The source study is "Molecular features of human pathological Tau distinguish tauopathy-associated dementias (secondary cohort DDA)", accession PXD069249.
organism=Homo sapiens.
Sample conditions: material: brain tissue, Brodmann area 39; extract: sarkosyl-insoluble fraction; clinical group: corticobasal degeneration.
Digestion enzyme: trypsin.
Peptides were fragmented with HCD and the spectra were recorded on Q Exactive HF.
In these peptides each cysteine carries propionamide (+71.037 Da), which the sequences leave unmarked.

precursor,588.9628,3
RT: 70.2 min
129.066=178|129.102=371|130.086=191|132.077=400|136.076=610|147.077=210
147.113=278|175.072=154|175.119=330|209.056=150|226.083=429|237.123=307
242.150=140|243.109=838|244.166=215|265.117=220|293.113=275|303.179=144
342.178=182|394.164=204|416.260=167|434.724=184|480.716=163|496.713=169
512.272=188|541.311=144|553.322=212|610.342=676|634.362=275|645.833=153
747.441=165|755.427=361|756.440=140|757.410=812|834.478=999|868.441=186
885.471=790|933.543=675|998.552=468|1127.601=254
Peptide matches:
#1 SSQATYEIQFGHLQR	confident, 99%
Matched intensity: 50% | Backbone bonds with an ion: 11 of 14 | Protein: Alpha-mannosidase 2C1 (MAN2C1, Q9NTJ4) | Residues: 821-835
Peak annotations: 136.076 immonium Y, 147.077 a2, 175.072 b2, 175.119 y1, 237.123 internal TY-CO, 242.150 internal IQ, 265.117 internal TY, 293.113 internal YE, 303.179 y2, 394.164 internal TYE, 416.260 y3, 434.724 y7-NH3^2+, 553.322 y4, 610.342 y5, 645.833 y10^2+, 757.410 y6, 868.441 y7-NH3, 885.471 y7, 998.552 y8, 1127.601 y9